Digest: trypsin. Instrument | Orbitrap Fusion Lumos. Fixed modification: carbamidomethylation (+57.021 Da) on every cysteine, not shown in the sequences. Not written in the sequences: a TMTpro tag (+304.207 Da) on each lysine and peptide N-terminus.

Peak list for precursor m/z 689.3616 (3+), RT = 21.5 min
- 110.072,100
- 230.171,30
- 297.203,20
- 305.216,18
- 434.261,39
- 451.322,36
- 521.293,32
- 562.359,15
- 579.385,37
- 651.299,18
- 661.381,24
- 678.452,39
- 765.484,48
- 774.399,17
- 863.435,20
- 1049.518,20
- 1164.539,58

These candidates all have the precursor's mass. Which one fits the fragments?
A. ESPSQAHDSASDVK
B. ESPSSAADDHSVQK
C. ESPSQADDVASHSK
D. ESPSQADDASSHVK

Answer: B (ESPSSAADDHSVQK). Matches among the b and y ions: 3 for A, 10 for B, 3 for C and 3 for D.

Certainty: very strong, 99%
Annotation: imm(H) 110.072, b9+ 1164.539, y4+ 765.484, b1+ 434.261, y3+ 678.452, y2+ 579.385, y1+ 451.322, b2+ 521.293, b8+ 1049.518, b6+ 863.435, b10++ 651.299, intact tag 305.216, b5-H2O+ 774.399, y2-NH3+ 562.359